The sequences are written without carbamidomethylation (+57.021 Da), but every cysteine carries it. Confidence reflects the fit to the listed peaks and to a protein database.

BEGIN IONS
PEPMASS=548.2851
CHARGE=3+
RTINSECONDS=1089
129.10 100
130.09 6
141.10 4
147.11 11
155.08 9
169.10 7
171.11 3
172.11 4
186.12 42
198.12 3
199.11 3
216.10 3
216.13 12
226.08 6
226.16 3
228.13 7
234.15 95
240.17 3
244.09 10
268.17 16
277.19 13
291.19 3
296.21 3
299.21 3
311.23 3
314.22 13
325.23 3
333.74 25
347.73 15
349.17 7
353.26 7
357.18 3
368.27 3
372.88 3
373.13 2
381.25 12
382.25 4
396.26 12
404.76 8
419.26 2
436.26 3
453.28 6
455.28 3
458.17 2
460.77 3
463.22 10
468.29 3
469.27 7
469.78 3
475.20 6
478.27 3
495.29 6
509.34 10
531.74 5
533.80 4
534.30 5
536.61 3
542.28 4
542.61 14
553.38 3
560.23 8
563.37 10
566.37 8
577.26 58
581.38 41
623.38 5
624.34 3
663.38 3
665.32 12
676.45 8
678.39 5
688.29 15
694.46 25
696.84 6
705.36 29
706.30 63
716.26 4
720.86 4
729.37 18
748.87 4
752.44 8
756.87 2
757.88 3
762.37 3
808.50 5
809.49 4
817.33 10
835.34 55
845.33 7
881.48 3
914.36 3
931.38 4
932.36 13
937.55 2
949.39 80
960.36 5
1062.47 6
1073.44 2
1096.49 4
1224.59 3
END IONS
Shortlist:
  GKKPGIINEENNDSK (confidence 0.99)
Error: +0.8 ppm | Intensity explained: 83% | Bonds covered: 12 of 14 | Source protein: Leucine-rich repeat-containing protein 49 (LRRC49, Q8IUZ0) | Residues: 580-594 | Taxon: Homo sapiens | Neutral mass: 1641.833 Da | Order taken from the database: G1-K2, P4-G5
Explained peaks:
147.11 → y1
234.15 → y2
349.17 → y3
463.22 → y4
577.26 → y5
706.30 → y6
835.34 → y7
949.39 → y8
475.20 → y8 2+
1062.47 → y9
531.74 → y9 2+
665.32 → y12 2+
729.37 → y13 2+
186.12 → b2
314.22 → b3
468.29 → b5
581.38 → b6
291.19 → b6 2+
694.46 → b7
347.73 → b7 2+
808.50 → b8
404.76 → b8 2+
937.55 → b9
469.27 → b9 2+
533.80 → b10 2+
705.36 → b13 2+
748.87 → b14 2+
129.10 → y1-H2O
130.09 → y1-NH3
216.13 → y2-H2O
560.23 → y5-NH3
688.29 → y6-H2O
817.33 → y7-H2O
931.38 → y8-H2O
932.36 → y8-NH3
720.86 → y13-NH3 2+
169.10 → b2-NH3
296.21 → b3-H2O
563.37 → b6-H2O
676.45 → b7-H2O
696.84 → b13-NH3 2+
553.38 → a6
542.28 → p-H2O 3+
542.61 → p-NH3 3+
155.08 → PG internal
171.11 → GI internal
216.10 → NE-CO internal
226.08 → NE-H2O internal
226.16 → KP internal
228.13 → IN internal
244.09 → NE internal
268.17 → PGI internal
357.18 → INE internal
373.13 → NEE internal
381.25 → PGII internal
396.26 → KPGI internal
495.29 → PGIIN internal
624.34 → PGIINE internal
534.30 → b10 2+ M+1

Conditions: This sample is of Homo sapiens origin. The proteins had been digested by trypsin. Fragmentation mode: HCD.